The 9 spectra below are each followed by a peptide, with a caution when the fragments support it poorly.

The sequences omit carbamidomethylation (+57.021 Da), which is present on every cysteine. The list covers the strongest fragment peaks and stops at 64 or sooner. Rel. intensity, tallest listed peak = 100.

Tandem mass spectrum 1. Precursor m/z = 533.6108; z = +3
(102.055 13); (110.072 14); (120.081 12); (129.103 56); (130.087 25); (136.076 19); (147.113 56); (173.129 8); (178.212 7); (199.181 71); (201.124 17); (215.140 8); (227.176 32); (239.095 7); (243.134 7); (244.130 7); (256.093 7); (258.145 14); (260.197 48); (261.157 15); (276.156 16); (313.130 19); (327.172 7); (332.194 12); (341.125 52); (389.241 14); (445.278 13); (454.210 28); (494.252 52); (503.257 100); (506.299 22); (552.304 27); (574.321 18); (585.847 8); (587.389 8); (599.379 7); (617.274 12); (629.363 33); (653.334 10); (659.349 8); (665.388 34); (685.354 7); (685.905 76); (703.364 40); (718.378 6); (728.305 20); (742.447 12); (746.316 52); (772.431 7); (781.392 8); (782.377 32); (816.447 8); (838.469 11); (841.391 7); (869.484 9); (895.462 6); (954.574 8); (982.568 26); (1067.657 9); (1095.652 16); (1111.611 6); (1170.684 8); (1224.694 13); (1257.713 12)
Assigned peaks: y1 = 147.113, y2 = 261.157, y3 = 332.194, y4 = 445.278, y5 = 574.321, y6 = 703.364, y7 = 816.447, b4 = 506.299, b5 = 653.334, b5 2+ = 327.172, b6 = 782.377, b7 = 895.462, y1-H2O = 129.103, y1-NH3 = 130.087, y2-NH3 = 244.130, y6-H2O = 685.354, b6-CH4SO = 718.378, internal-IM(+15.99)EL = 503.257, immonium E = 102.055, immonium Y = 136.076
Assignment: KYTIM(+15.99)ELEELANK via the M+1 peak
Probability correct: 0.99
PTMs: oxidation on M5
Cleavages seen: 9 of 12
Residues whose order the peaks leave open: K1-I4

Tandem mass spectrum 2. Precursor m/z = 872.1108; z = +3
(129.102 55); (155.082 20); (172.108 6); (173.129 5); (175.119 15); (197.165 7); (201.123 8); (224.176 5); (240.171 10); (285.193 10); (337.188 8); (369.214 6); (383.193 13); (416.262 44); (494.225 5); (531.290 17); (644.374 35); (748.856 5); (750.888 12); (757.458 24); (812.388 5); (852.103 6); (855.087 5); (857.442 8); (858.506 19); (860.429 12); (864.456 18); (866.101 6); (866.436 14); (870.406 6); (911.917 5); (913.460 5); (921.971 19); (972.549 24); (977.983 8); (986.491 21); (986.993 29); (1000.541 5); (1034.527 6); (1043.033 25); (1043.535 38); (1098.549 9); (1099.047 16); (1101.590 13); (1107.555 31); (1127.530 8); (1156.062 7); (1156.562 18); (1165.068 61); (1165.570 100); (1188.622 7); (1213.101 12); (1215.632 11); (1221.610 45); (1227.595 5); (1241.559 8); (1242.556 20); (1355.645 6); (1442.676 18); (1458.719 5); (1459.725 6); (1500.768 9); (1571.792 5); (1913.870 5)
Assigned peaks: none
Assignment: no peptide assigned

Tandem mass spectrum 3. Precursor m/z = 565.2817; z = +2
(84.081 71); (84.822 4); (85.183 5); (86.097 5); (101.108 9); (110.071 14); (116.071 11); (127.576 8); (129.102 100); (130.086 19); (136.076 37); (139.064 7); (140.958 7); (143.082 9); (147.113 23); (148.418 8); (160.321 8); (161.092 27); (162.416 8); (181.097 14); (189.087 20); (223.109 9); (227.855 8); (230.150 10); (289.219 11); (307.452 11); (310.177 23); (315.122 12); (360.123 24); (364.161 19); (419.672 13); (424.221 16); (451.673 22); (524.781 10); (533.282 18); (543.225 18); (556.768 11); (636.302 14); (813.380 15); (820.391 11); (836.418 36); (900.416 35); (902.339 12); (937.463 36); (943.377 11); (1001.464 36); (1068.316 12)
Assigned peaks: y1 = 147.113, y2 = 310.177, y3 = 424.221, y6 = 813.380, y7 = 900.416, y8 = 1001.464, b2 = 230.150, b7 = 820.391, y1-H2O = 129.102, y1-NH3 = 130.086, y5-CH4SO = 636.302, y7-CH4SO = 836.418, y8-CH4SO = 937.463, a1 = 101.108, precursor-CH4SO 2+ = 533.282, precursor-NH3 2+ = 556.768, immonium K-NH3 = 84.081, immonium L/I = 86.097, immonium Y = 136.076
Assignment: KTSLM(+15.99)ENYK
Probability correct: 0.99
PTMs: oxidation on M5
Cleavages seen: 6 of 8
Residues whose order the peaks leave open: L4-E6

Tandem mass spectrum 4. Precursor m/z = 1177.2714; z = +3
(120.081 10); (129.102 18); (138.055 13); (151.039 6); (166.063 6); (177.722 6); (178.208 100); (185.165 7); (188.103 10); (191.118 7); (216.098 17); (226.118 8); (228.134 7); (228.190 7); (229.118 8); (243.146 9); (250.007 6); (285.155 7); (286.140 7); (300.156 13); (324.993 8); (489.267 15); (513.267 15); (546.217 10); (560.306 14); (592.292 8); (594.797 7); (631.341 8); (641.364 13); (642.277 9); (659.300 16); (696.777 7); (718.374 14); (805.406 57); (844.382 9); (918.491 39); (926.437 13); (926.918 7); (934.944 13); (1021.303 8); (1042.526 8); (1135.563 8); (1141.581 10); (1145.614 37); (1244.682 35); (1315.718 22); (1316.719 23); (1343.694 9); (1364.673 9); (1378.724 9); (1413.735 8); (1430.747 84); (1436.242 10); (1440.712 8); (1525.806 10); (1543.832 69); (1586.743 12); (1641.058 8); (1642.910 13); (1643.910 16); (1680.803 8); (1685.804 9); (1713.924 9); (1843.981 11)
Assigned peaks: y4 = 489.267, y5 = 560.306, y6 = 631.341, y7 = 718.374, y8 = 805.406, y9 = 918.491, y11 = 1145.614, y12 = 1244.682, y13 = 1315.718, y14 = 1430.747, y15 = 1543.832, y16 = 1642.910, y17 = 1713.924, b2 = 216.098, b5 = 546.217, b6 = 659.300, b8 = 844.382, b15 = 1586.743, b16 = 1685.804, y1-H2O = 129.102, y14-NH3 = 1413.735, y15-H2O = 1525.806, b6-NH3 = 642.277, b18-NH3 2+ = 934.944, b28-NH3 2+ = 1440.712, a2 = 188.103, internal-NL = 228.134, internal-VE = 229.118, internal-NK = 243.146, internal-AVN = 285.155, internal-N(+0.98)AV = 286.140, internal-VEA = 300.156, y13 M+1 = 1316.719, y16 M+1 = 1643.910
Assignment: NTTDNLNASNEANKVVEAVIN(+0.98)AVNLISSAADQVK via the M+2 peak
Probability correct: 0.98
PTMs: deamidation on N21
Cleavages seen: 19 of 33
Residues whose order the peaks leave open: N1-T2, T3-N5, N7-A8, S9-V15, N24-L25, D31-K34

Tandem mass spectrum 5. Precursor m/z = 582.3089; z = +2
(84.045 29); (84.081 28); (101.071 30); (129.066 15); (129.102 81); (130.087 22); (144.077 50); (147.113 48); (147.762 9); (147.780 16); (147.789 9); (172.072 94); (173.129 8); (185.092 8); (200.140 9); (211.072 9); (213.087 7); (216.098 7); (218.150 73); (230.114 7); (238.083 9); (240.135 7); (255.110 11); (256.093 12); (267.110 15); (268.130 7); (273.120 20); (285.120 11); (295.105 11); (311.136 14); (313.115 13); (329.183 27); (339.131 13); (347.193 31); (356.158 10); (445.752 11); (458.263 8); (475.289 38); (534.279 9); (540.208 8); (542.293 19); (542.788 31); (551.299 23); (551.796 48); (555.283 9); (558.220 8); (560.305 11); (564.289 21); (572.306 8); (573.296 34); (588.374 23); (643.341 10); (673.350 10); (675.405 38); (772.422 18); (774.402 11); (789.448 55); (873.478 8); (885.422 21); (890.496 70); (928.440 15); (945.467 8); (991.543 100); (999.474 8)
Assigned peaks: y1 = 147.113, y2 = 218.150, y3 = 347.193, y4 = 475.289, y5 = 588.374, y6 = 675.405, y7 = 789.448, y8 = 890.496, y8 2+ = 445.752, y9 = 991.543, y1-H2O = 129.102, y1-NH3 = 130.087, y2-H2O = 200.140, y3-H2O = 329.183, y4-NH3 = 458.263, y7-NH3 = 772.422, b9-NH3 = 999.474, internal-TN = 216.098, immonium E-H2O = 84.045, immonium K-NH3 = 84.081
Assignment: (+42.01)-Q(+0.98)TTNSLKEAK via the M+1 peak
Probability correct: 0.80
Other candidates: (+42.01)-QTTNSLKEAK via the M+2 peak (confidence 0.10)

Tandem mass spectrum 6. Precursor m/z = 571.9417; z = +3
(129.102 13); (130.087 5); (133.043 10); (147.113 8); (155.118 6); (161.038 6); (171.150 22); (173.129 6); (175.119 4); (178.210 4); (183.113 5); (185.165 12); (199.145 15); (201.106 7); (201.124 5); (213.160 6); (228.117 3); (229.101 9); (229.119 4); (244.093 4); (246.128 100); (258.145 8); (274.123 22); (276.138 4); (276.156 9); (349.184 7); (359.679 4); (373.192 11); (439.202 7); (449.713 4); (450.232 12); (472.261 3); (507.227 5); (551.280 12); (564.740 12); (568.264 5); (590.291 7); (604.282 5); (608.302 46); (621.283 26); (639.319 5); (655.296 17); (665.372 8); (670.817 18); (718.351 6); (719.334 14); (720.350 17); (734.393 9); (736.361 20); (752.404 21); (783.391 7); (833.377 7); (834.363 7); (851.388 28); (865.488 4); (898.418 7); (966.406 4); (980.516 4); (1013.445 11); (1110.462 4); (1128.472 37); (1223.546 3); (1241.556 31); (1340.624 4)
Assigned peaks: y1 = 147.113, y2 = 276.156, y4 = 568.264, y5 = 655.296, y6 = 783.391, y7 = 898.418, y7 2+ = 449.713, y8 = 1013.445, y8 2+ = 507.227, y9 = 1128.472, y9 2+ = 564.740, y10 = 1241.556, y10 2+ = 621.283, y11 = 1340.624, y11 2+ = 670.817, y12 2+ = 720.350, b2 = 274.123, b3 = 373.192, b4 = 472.261, b12 2+ = 719.334, y1-H2O = 129.102, y1-NH3 = 130.087, y2-H2O = 258.145, y9-H2O = 1110.462, y10-H2O = 1223.546, a1 = 133.043, a2 = 246.128, internal-VV-CO = 171.150, internal-IV-CO = 185.165, internal-VV = 199.145, internal-ID-CO = 201.124, internal-IV = 213.160, internal-ID = 229.119
Assignment: CIVVIDDDKSYEEK via the M+1 peak
Probability correct: 0.99
PTMs: only the fixed ones
Cleavages seen: 11 of 13
Residues whose order the peaks leave open: C1-I2, Y11-E12

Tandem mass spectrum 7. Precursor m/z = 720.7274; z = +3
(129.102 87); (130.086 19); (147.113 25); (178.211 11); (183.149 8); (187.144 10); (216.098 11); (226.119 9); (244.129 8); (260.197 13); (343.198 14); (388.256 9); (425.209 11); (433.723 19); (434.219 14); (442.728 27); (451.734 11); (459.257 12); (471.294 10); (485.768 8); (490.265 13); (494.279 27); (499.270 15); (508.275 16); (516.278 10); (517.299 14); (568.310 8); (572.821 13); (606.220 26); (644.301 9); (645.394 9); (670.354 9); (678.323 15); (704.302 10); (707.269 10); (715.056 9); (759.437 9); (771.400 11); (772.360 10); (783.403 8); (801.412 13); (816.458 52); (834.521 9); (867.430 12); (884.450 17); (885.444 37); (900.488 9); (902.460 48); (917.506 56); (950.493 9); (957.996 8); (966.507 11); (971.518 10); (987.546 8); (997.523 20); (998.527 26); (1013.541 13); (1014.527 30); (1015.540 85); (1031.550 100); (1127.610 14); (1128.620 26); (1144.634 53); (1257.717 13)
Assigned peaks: none
Assignment: no reliable match

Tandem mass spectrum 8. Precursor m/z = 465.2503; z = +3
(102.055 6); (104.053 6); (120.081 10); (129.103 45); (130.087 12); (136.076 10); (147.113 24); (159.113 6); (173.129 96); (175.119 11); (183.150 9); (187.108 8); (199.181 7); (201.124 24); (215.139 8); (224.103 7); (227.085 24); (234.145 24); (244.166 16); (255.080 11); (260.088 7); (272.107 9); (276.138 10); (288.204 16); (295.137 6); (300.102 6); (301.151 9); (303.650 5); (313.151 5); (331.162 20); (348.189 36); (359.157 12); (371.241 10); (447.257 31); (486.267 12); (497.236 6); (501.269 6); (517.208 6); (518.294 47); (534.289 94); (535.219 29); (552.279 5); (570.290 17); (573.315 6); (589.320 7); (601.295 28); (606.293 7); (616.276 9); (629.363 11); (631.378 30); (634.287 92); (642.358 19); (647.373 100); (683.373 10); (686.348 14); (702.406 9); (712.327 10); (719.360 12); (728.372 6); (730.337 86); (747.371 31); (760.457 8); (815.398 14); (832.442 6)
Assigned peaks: y1 = 147.113, y2 = 234.145, y3 = 348.189, y4 = 447.257, y5 = 534.289, y6 = 647.373, y7 = 760.457, b2 = 276.138, b5 = 535.219, b6 = 634.287, b7 = 747.371, y1-H2O = 129.103, y1-NH3 = 130.087, y3-NH3 = 331.162, y6-H2O = 629.363, b5-H2O = 517.208, b6-CH4SO = 570.290, b6-H2O = 616.276, b7-CH4SO = 683.373, a6 = 606.293, internal-SV-CO = 159.113, internal-LS-CO = 173.129, internal-SV = 187.108, internal-LS = 201.124, internal-SGD = 260.088, internal-SVN = 301.151, internal-SGDV = 359.157, immonium M = 104.053
Assignment: M(+15.99)KSGDVILSVNSK
Probability correct: 0.99
PTMs: oxidation on M1
Cleavages seen: 9 of 12
Residues whose order the peaks leave open: M1-K2, S3-D5

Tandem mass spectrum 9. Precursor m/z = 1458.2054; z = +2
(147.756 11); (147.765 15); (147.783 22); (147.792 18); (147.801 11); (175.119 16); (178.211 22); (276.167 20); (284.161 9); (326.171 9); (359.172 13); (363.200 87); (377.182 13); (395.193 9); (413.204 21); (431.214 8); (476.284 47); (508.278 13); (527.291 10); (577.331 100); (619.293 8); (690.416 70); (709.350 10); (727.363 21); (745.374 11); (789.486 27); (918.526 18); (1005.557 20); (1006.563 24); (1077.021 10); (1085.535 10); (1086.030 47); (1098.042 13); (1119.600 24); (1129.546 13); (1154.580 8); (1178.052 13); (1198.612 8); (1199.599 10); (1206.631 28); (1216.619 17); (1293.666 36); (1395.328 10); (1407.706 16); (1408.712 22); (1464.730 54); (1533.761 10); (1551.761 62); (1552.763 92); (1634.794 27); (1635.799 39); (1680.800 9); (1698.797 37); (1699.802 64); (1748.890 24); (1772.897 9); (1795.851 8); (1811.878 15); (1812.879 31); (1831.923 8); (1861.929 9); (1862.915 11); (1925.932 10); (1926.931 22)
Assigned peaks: y1 = 175.119, y2 = 276.167, y3 = 363.200, y4 = 476.284, y5 = 577.331, y6 = 690.416, y7 = 789.486, y8 = 918.526, y9 = 1005.557, y10 = 1119.600, y11 = 1206.631, y12 = 1293.666, y13 = 1407.706, y14 = 1464.730, y15 = 1551.761, y16 = 1698.797, y17 = 1811.878, y18 = 1925.932, y20 2+ = 1085.535, b4 = 431.214, b7 = 745.374, b11 = 1216.619, y15-H2O = 1533.761, y16-CH4SO = 1634.794, y16-H2O = 1680.800, y18-CH4SO = 1861.929, y20-NH3 2+ = 1077.021, b3-H2O = 326.171, b4-H2O = 413.204, b7-H2O = 727.363, b11-H2O = 1198.612, b11-NH3 = 1199.599, internal-PFN = 359.172, internal-PFNLM(+15.99) = 619.293, y9 M+1 = 1006.563, y20 2+ M+1 = 1086.030, y13 M+1 = 1408.712, y15 M+1 = 1552.763, y16-CH4SO M+1 = 1635.799, y16 M+1 = 1699.802, y17 M+1 = 1812.879, y18-CH4SO M+1 = 1862.915, y18 M+1 = 1926.931
Assignment: ELTSLNSPFNLM(+15.99)SGNSSNSEVLTLSTR via the M+1 peak
Probability correct: 0.80
Other candidates: ELTSLNSPFN(+0.98)LM(+15.99)SGNSSNSEVLTLSTR (confidence 0.15); ELTSLNSPFNLM(+15.99)SGN(+0.98)SSNSEVLTLSTR (confidence 0.05)

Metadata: Organism(s): Borreliella burgdorferi.